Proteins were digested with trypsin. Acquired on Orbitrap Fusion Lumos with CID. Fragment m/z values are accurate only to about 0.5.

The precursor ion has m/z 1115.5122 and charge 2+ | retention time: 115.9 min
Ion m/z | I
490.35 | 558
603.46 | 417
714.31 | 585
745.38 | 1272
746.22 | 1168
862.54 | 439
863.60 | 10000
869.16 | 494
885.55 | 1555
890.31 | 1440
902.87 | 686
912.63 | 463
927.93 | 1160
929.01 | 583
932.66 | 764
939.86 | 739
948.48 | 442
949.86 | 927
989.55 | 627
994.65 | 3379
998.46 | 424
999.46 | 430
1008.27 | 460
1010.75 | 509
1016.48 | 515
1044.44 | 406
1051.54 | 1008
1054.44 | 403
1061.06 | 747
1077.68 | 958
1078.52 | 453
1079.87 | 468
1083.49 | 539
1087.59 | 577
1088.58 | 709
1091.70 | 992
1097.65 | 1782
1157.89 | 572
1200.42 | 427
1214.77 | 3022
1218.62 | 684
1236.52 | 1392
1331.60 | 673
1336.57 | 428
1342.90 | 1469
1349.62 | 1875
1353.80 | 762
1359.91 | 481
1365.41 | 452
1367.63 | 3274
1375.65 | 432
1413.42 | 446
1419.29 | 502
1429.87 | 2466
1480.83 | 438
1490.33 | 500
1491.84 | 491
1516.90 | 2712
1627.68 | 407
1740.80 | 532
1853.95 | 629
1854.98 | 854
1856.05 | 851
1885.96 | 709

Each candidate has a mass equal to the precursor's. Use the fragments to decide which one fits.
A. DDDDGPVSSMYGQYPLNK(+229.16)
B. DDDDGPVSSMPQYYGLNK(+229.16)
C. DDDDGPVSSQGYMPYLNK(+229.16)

C, that is, DDDDGPVSSQGYMPYLNK(+229.16).

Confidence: 0.99
Annotation: y3 603.46; y5 863.60; y6 994.65; y8 1214.77; y9 1342.90; y10 1429.87; y11 1516.90; y14^2 885.55; b7 714.31; b10 1016.48; b12 1236.52; b13 1367.63; b15 1627.68; b16 1740.80; b17 1854.98; b10-H2O 998.46; b10-NH3 999.46; b12-H2O 1218.62; b13-H2O 1349.62; b17+i 1856.05